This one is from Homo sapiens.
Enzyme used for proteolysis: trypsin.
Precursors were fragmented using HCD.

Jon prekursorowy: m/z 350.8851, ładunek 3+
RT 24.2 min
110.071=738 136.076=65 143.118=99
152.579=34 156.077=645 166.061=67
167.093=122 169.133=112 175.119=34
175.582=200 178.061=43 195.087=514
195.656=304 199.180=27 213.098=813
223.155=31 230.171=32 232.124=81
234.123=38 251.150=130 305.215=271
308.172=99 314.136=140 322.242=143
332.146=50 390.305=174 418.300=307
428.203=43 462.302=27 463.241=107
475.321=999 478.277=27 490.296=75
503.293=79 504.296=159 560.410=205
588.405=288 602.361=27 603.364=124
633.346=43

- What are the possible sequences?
  [TMTpro]-IGLIHGH (high)

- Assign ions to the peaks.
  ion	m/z
b2	475.321
y2	213.098
H immonium	110.071
y1	156.077
y2-H2O	195.087
b1	418.300
b3	588.405
whole tag	305.215
a3	560.410
y3++	175.582
a1	390.305
int IH	251.150
y4	463.241
int IHG	308.172
y4++	232.124
y3-H2O	332.146
y6	633.346
int IH-CO	223.155

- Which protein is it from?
  Vacuolar protein sorting-associated protein 29 (VPS29, Q9UBQ0), residues 82 to 88.

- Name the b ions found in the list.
  b1, b2 and b3.